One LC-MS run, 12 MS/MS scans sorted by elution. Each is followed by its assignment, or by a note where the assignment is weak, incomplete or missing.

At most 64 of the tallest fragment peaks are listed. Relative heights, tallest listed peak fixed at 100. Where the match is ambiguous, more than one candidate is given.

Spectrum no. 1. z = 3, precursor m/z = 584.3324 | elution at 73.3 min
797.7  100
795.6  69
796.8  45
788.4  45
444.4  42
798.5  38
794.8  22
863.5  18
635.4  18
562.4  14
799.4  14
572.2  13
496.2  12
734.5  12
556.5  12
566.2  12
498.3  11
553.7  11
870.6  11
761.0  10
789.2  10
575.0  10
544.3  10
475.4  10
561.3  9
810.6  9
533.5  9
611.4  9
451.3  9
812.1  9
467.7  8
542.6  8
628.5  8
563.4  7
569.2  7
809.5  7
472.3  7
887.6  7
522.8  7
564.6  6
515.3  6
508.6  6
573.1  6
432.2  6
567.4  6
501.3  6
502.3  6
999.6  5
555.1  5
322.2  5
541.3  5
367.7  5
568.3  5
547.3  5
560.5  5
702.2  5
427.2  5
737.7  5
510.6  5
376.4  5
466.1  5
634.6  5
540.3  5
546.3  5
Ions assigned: 444.4 -> y3, 515.3 -> y4, 628.5 -> y5, 887.6 -> y8, 376.4 -> b1, 475.4 -> b2, 635.4 -> b3, 734.5 -> b4, 863.5 -> b5, 467.7 -> b6^2, 496.2 -> b7^2, 788.4 -> b12^2, 498.3 -> y4-17, 611.4 -> y5-17, 999.6 -> y9-17
Candidates:
1) (tmtpro)-AVC(cam)VEAGMIALRR picked at isotope +1 (confidence 0.99)
Molecular formula: C68[13C]7H133N21[15N]2O20S2
Intensity explained: 26%
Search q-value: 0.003
Organism: Homo sapiens
Precursor neutral mass: 1749.975 Da (M+1 peak)

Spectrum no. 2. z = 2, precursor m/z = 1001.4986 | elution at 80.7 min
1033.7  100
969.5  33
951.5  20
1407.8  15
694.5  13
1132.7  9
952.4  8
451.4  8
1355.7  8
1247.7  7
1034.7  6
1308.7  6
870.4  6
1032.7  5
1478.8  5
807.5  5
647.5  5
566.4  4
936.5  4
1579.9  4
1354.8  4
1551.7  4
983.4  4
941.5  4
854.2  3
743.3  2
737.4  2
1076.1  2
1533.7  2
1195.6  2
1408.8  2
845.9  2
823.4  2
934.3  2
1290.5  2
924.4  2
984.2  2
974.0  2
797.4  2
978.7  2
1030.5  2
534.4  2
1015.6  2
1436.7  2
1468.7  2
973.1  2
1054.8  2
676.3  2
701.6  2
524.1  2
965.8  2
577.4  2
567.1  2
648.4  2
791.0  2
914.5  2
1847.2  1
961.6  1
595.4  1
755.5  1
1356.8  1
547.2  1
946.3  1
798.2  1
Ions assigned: 451.4 -> y1, 566.4 -> y2, 694.5 -> y3, 807.5 -> y4, 936.5 -> y5, 1033.7 -> y6, 1132.7 -> y7, 1247.7 -> y8, 1407.8 -> y9, 1478.8 -> y10, 1579.9 -> y11, 870.4 -> b7, 969.5 -> b8, 1195.6 -> b10, 1308.7 -> b11, 1436.7 -> b12, 1551.7 -> b13, 737.4 -> b6-18, 951.5 -> b8-18, 1290.5 -> b11-18, 1533.7 -> b13-18, 941.5 -> a8, 1034.7 -> y6 isotope
Candidates:
1) FFQTAC(cam)DVPELQDK(tmtpro) (confidence 0.99)
Molecular formula: C83[13C]7H137N19[15N]2O28S
Intensity explained: 73%
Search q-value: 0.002
Organism: Homo sapiens
Precursor neutral mass: 2000.983 Da

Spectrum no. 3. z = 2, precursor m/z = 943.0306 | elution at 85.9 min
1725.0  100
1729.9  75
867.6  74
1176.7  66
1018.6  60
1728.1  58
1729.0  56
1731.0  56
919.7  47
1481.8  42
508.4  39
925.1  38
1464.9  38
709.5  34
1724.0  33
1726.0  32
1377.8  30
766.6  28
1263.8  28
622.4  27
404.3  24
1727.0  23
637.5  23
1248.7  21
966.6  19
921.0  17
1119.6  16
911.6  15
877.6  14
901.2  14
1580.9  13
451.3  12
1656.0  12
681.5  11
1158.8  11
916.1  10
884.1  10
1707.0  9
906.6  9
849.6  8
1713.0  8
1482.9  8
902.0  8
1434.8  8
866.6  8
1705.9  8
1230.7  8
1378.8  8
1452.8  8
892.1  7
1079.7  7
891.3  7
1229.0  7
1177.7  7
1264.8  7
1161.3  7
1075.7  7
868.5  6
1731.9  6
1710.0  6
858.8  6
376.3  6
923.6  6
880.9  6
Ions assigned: 451.3 -> y1, 508.4 -> y2, 637.5 -> y3, 766.6 -> y4, 867.6 -> y5, 966.6 -> y6, 1079.7 -> y7, 1176.7 -> y8, 1263.8 -> y9, 1481.8 -> y10, 404.3 -> b1, 622.4 -> b2, 709.5 -> b3, 919.7 -> b5, 1018.6 -> b6, 1119.6 -> b7, 1248.7 -> b8, 1377.8 -> b9, 1434.8 -> b10, 1158.8 -> y8-18, 1230.7 -> b8-18, 376.3 -> a1, 681.5 -> a3, 868.5 -> y5 isotope, 1177.7 -> y8 isotope, 1264.8 -> y9 isotope, 1378.8 -> b9 isotope, 1482.9 -> y10 isotope
Candidates:
1) (tmtpro)-VW(diox)SPLVTEEGK(tmtpro) (confidence 0.90)
Molecular formula: C73[13C]14H139N15[15N]4O26
Intensity explained: 48%
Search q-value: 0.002
Organism: Homo sapiens
Precursor neutral mass: 1884.047 Da

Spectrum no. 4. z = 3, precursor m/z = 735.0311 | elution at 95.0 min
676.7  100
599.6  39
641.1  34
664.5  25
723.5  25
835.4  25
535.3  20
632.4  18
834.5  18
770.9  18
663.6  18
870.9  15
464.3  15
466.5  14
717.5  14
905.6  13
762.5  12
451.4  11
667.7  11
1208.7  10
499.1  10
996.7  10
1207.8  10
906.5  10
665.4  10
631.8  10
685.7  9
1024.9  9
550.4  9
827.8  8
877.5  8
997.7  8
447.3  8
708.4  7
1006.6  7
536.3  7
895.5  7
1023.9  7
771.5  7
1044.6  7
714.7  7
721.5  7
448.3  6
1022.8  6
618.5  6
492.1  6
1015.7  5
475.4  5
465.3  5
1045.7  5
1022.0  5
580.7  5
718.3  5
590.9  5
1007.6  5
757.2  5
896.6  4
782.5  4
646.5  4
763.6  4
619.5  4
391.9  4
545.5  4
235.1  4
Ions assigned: 464.3 -> y3, 535.3 -> y4, 664.5 -> y5, 834.5 -> y7, 905.6 -> y8, 1006.6 -> y9, 475.4 -> b2, 782.5 -> b4, 895.5 -> b5, 599.6 -> b8^2, 685.7 -> b10^2, 770.9 -> b12^2, 870.9 -> b14^2, 717.5 -> y6-18, 877.5 -> b5-18, 641.1 -> b9-18^2, 676.7 -> b10-18^2, 465.3 -> y3 isotope, 536.3 -> y4 isotope, 665.4 -> y5 isotope, 718.3 -> y6-18 isotope, 896.6 -> b5 isotope, 1007.6 -> y9 isotope
Candidates:
1) (tmtpro)-AVC(cam)M(ox)LSNTTAVAEAW(diox)AR (confidence 0.85)
Molecular formula: C86[13C]7H152N24[15N]2O31S2
Intensity explained: 52%
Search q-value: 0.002
Organism: Homo sapiens
Precursor neutral mass: 2202.071 Da

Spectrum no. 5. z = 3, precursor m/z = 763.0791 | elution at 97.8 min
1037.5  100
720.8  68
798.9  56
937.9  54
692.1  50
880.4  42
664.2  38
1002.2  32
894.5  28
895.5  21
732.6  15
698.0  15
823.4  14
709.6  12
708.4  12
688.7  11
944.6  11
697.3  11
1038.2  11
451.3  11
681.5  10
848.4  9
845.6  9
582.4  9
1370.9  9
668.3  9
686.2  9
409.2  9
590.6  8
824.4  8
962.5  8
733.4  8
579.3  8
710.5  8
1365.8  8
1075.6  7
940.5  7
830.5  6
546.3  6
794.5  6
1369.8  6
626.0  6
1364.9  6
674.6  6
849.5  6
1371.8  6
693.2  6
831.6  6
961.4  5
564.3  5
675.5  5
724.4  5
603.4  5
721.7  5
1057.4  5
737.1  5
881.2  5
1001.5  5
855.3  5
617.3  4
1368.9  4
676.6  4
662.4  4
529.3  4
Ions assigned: 409.2 -> y3, 579.3 -> y5, 708.4 -> y6, 823.4 -> y7, 894.5 -> y8, 664.2 -> y9^2, 720.8 -> y10^2, 798.9 -> y12^2, 880.4 -> y13^2, 937.9 -> y14^2, 1001.5 -> y15^2, 668.3 -> y15^3, 1037.5 -> y16^2, 692.1 -> y16^3, 529.3 -> b5, 848.4 -> b8, 961.4 -> b9, 697.3 -> b10^2, 830.5 -> b8-18, 824.4 -> y7 isotope, 849.5 -> b8 isotope
Candidates:
1) TIAQDYGVLK(tmtpro)ADEGISFR (confidence 0.99)
Molecular formula: C96[13C]7H164N24[15N]2O32
Intensity explained: 61%
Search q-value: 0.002
Organism: Homo sapiens
Precursor neutral mass: 2286.215 Da

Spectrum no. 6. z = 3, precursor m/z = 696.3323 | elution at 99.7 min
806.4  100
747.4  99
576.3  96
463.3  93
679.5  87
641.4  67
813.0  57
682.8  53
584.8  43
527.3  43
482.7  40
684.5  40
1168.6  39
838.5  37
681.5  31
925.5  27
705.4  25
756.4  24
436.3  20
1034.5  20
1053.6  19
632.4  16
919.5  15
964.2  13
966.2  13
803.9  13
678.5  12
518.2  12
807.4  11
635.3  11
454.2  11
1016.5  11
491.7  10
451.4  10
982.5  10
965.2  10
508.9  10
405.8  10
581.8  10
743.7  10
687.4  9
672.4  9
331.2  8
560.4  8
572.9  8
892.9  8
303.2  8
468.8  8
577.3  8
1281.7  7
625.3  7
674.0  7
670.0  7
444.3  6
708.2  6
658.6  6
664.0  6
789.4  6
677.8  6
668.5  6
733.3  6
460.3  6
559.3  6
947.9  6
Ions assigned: 303.2 -> y2, 463.3 -> y3, 576.3 -> y4, 705.4 -> y5, 806.4 -> y6, 919.5 -> y7, 460.3 -> y7^2, 1034.5 -> y8, 581.8 -> y10^2, 625.3 -> y11^2, 436.3 -> b1, 838.5 -> b5, 925.5 -> b6, 982.5 -> b7, 491.7 -> b7^2, 1053.6 -> b8, 527.3 -> b8^2, 1168.6 -> b9, 584.8 -> b9^2, 1281.7 -> b10, 641.4 -> b10^2, 756.4 -> b12^2, 813.0 -> b13^2, 892.9 -> b14^2, 559.3 -> y4-17, 687.4 -> y5-18, 789.4 -> y6-17, 1016.5 -> y8-18, 508.9 -> y8-18^2, 572.9 -> y10-18^2, 632.4 -> b10-18^2, 682.8 -> b11-18^2, 747.4 -> b12-18^2, 803.9 -> b13-18^2, 518.2 -> y8^2 or b8-18^2, 577.3 -> y4 isotope, 807.4 -> y6 isotope
Candidates:
1) (tmtpro)-MTN(-nh3)GFSGADLTEIC(cam)QR (confidence 0.70)
Precursor neutral mass: 2085.975 Da

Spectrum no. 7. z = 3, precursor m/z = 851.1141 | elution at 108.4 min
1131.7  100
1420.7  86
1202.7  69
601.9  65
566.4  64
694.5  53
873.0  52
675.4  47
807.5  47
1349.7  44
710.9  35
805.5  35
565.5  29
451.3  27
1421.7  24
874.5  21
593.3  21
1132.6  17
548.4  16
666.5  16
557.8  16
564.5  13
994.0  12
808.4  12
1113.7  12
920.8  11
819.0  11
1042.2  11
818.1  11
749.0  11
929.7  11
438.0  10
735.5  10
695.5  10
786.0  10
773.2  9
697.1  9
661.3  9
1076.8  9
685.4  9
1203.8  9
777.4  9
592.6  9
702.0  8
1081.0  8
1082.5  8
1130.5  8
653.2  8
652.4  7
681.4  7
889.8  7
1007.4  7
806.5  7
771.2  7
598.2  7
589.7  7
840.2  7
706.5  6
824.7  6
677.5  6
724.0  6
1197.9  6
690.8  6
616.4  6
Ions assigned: 451.3 -> y1, 565.5 -> y2, 694.5 -> y3, 807.5 -> y4, 1131.7 -> y7, 566.4 -> y7^2, 592.6 -> b3, 706.5 -> b4, 805.5 -> b5, 601.9 -> b10^2, 1420.7 -> b12, 710.9 -> b12^2, 873.0 -> b15^2, 929.7 -> b16^2, 994.0 -> b17^2, 548.4 -> y2-17, 677.5 -> y3-17, 1113.7 -> y7-18, 702.0 -> b12-18^2, 1042.2 -> b18-18^2, 564.5 -> b9-18^2 or a3, 666.5 -> b11-18^2 or y9-18^2, 675.4 -> y9^2 or b11^2, 920.8 -> y5 or b16-18^2, 1202.7 -> y8 or b10, 1349.7 -> b11 or y9, 695.5 -> y3 isotope, 806.5 -> b5 isotope, 808.4 -> y4 isotope, 1132.6 -> y7 isotope, 1421.7 -> b12 isotope
Candidates:
1) (tmtpro)-DATNVGD(-h2o)EGGFAPNILENK(tmtpro) (confidence 0.50)
2) (tmtpro)-DATNVGDE(-h2o)GGFAPNILENK(tmtpro) (confidence 0.20)
The doubt is over which residue is modified.
Precursor neutral mass: 2550.320 Da

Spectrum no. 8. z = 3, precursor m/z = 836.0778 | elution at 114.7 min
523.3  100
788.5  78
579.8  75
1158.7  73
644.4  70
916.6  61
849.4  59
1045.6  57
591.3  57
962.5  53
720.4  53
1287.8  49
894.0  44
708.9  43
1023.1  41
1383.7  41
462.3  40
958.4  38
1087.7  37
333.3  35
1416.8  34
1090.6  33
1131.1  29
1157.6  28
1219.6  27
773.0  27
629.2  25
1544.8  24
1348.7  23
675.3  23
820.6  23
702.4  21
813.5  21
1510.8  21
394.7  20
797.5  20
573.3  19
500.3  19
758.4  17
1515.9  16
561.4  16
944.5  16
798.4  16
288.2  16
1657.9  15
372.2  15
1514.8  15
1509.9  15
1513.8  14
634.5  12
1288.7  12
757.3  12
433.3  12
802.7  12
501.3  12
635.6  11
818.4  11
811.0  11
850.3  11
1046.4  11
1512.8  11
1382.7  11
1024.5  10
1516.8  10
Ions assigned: 333.3 -> y3, 462.3 -> y4, 591.3 -> y5, 720.4 -> y6, 849.4 -> y7, 962.5 -> y8, 1090.6 -> y9, 1219.6 -> y10, 1348.7 -> y11, 433.3 -> b1, 561.4 -> b2, 788.5 -> b4, 394.7 -> b4^2, 1045.6 -> b6, 523.3 -> b6^2, 1158.7 -> b7, 579.8 -> b7^2, 1287.8 -> b8, 644.4 -> b8^2, 1416.8 -> b9, 708.9 -> b9^2, 1544.8 -> b10, 773.0 -> b10^2, 1657.9 -> b11, 894.0 -> b12^2, 958.4 -> b13^2, 1023.1 -> b14^2, 1087.7 -> b15^2, 1131.1 -> b16^2, 573.3 -> y5-18, 702.4 -> y6-18, 944.5 -> y8-18, 820.6 -> b11-18^2, 1157.6 -> b17-18^2, 916.6 -> b5 or y15^2, 850.3 -> y7 isotope, 1046.4 -> b6 isotope, 1288.7 -> b8 isotope
Candidates:
1) (tmtpro)-QQNIQELEEQLEEEESAR (confidence 0.99)
Molecular formula: C97[13C]7H169N27[15N]2O42
Intensity explained: 78%
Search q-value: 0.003
Organism: Homo sapiens
Precursor neutral mass: 2505.212 Da

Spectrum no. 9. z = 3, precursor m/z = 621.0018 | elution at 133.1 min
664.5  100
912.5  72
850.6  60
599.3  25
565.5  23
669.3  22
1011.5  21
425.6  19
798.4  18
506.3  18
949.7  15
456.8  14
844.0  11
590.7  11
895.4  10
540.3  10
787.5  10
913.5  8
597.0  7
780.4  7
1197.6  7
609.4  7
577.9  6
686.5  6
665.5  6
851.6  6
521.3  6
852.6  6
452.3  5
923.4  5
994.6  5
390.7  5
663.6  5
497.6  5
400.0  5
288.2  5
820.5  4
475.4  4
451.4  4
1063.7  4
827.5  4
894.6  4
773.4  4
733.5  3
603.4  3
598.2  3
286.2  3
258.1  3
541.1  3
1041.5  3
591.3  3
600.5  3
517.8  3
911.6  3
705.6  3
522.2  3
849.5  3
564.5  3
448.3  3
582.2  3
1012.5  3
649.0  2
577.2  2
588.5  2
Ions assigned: 288.2 -> y2, 540.3 -> y4, 669.3 -> y5, 798.4 -> y6, 912.5 -> y7, 456.8 -> y7^2, 1011.5 -> y8, 506.3 -> y8^2, 1197.6 -> y9, 599.3 -> y9^2, 649.0 -> y10^2, 705.6 -> y11^2, 452.3 -> b1, 565.5 -> b2, 664.5 -> b3, 850.6 -> b4, 949.7 -> b5, 1063.7 -> b6, 597.0 -> b7^2, 787.5 -> b10^2, 844.0 -> b11^2, 780.4 -> y6-18, 895.4 -> y7-17, 994.6 -> y8-17, 541.1 -> y4 isotope, 665.5 -> b3 isotope, 851.6 -> b4 isotope, 913.5 -> y7 isotope, 1012.5 -> y8 isotope
Candidates:
1) (tmtpro)-FLVWVNEEDHLR (confidence 0.99)
Molecular formula: C80[13C]7H130N20[15N]2O23
Intensity explained: 76%
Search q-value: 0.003
Precursor neutral mass: 1859.984 Da

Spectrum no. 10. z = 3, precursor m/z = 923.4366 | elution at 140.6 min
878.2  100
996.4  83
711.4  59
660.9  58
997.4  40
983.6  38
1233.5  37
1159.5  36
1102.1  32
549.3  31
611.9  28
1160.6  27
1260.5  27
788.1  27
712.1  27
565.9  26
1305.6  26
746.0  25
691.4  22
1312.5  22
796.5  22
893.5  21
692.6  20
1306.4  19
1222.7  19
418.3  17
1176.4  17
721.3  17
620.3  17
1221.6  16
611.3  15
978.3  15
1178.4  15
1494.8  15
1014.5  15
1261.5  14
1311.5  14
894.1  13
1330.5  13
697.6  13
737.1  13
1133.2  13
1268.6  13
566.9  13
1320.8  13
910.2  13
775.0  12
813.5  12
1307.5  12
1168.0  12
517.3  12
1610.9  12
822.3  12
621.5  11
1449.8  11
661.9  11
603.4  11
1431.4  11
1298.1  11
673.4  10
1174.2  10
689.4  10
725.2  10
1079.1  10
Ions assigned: 549.3 -> y4, 620.3 -> y5, 721.3 -> y6, 996.4 -> y8, 1159.5 -> y9, 1260.5 -> y10, 418.3 -> b1, 517.3 -> b2, 691.4 -> b4, 1221.6 -> b8, 1320.8 -> b9, 660.9 -> b9^2, 711.4 -> b10^2, 1233.5 -> b19^2, 1330.5 -> y11-17, 673.4 -> b4-18, 746.0 -> b11-18^2, 796.5 -> b12-18^2, 878.2 -> b13-18^2, 997.4 -> y8 isotope, 1160.6 -> y9 isotope, 1261.5 -> y10 isotope
Candidates:
1) (tmtpro)-LVSSPC(cam)C(cam)IVTSTYGW(diox)TANMER (confidence 0.90)
Molecular formula: C111[13C]7H187N29[15N]2O39S3
Intensity explained: 51%
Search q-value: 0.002
Organism: Homo sapiens
Precursor neutral mass: 2767.288 Da

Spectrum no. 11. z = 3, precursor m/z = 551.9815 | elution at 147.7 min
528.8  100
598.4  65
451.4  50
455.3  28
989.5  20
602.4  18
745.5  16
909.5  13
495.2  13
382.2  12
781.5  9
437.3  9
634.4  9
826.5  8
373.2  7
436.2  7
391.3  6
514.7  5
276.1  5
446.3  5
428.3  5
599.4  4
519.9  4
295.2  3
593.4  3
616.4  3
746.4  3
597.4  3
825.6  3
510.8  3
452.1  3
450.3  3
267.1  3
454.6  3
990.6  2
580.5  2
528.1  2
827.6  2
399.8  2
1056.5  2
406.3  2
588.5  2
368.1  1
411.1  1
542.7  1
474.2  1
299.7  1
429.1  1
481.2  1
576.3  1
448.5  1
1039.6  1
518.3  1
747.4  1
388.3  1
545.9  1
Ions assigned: 451.4 -> y1, 598.4 -> y2, 745.5 -> y3, 437.3 -> y4^2, 510.8 -> y5^2, 436.2 -> b1, 634.4 -> b3, 781.5 -> b4, 391.3 -> b4^2, 909.5 -> b5, 455.3 -> b5^2, 528.8 -> b6^2, 602.4 -> b7^2, 616.4 -> b3-18, 382.2 -> b4-18^2, 446.3 -> b5-18^2, 519.9 -> b6-18^2, 593.4 -> b7-18^2, 599.4 -> y2 isotope, 746.4 -> y3 isotope
Candidates:
1) (tmtpro)-MPTFQFFK(tmtpro) (confidence 0.99)
Molecular formula: C68[13C]14H122N12[15N]4O17S
Intensity explained: 76%
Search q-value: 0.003
Organism: Homo sapiens
Precursor neutral mass: 1652.923 Da

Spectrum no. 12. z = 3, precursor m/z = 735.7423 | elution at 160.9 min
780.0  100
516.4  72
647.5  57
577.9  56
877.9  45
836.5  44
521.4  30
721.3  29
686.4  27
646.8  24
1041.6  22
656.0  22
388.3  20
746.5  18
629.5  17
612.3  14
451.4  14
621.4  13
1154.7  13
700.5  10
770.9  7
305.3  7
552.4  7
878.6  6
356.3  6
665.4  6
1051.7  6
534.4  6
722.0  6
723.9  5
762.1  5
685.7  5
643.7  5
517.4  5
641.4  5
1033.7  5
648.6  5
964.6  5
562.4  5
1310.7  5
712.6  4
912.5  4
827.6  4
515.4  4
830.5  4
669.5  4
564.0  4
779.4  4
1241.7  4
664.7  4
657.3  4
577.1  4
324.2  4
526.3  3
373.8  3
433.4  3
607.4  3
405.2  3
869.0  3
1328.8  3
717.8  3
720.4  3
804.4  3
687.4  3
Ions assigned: none made
Candidates: no peptide assigned
Precursor neutral mass: 2204.205 Da

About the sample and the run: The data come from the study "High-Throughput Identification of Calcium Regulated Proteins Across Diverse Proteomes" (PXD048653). This one is from Homo sapiens. Conditions of this sample: strain: HEK293T; material: cell lysate, soluble fraction after heating; treatment: thermal gradient 42-62 °C (PISA); fraction: 2. The protease used was trypsin. Acquired on Orbitrap Eclipse with CID. Fragments were measured at unit resolution, so match them within 0.5 m/z.